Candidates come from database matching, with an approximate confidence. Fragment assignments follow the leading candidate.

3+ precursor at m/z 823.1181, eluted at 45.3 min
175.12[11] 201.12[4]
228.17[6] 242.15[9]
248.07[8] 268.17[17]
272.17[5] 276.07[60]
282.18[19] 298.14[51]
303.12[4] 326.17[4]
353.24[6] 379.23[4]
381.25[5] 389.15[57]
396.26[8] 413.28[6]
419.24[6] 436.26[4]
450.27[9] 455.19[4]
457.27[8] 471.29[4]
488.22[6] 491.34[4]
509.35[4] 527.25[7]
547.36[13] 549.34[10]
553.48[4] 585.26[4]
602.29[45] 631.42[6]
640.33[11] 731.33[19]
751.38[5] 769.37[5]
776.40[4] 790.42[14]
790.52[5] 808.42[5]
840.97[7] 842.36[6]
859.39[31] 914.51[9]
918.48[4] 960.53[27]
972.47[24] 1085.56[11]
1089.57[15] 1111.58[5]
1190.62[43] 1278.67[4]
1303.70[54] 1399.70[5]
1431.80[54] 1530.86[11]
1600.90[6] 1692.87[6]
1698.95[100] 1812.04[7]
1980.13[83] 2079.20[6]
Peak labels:
m/z 1698.95: y16+
m/z 1980.13: y19+
m/z 276.07: b2+
m/z 389.15: b3+
m/z 1303.70: y12+
m/z 1431.80: y13+
m/z 1190.62: y11+
m/z 960.53: y9+
m/z 282.18: int. PAL
m/z 268.17: int. VPA
m/z 1089.57: y10+
m/z 790.42: y7+
m/z 1530.86: y14+
m/z 175.12: y1+
m/z 549.34: int. PALPAV
m/z 450.27: int. PALPA
m/z 248.07: a2+
m/z 396.26: int. PAVK
m/z 1812.04: y17+
m/z 840.97: y16-H2O++
m/z 488.22: b4+
m/z 419.24: y3+
m/z 228.17: int. VK
m/z 2079.20: y20+
m/z 381.25: int. LVPA
m/z 272.17: y2+
m/z 751.38: b7-H2O+
m/z 509.35: int. PAVKL
m/z 379.23: int. PALP
Interpretation: DC(cam)LVPALPAVKLTEGINSAVFPR
Chance of being right: 99%
Molecular formula: C111H183N29O32S; Theoretical neutral mass: 2466.3305 Da; Explained intensity: 65%; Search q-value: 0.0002

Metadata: The study examines the role of acylamino acid-releasing enzymes (AARE), proteases acting on oxidized proteins, in plant ageing in the moss Physcomitrella and in Arabidopsis. Proteomics here covers immunoprecipitations of Citrine-tagged PpAARE isoforms from Physcomitrella protonema to identify the tagged protein and its interaction partners, including other AARE isoforms. Protonema extracts; anti-GFP (GFP-Trap) immunoprecipitation of Citrine-tagged AARE; SDS-PAGE band excision or on-bead trypsin digestion, C18 StageTips; nanoLC-MS/MS on Orbitrap Q Exactive Plus; Mascot and MaxQuant label-free quantification. Sample conditions: organism: Physcomitrella patens. Digestion protease: trypsin.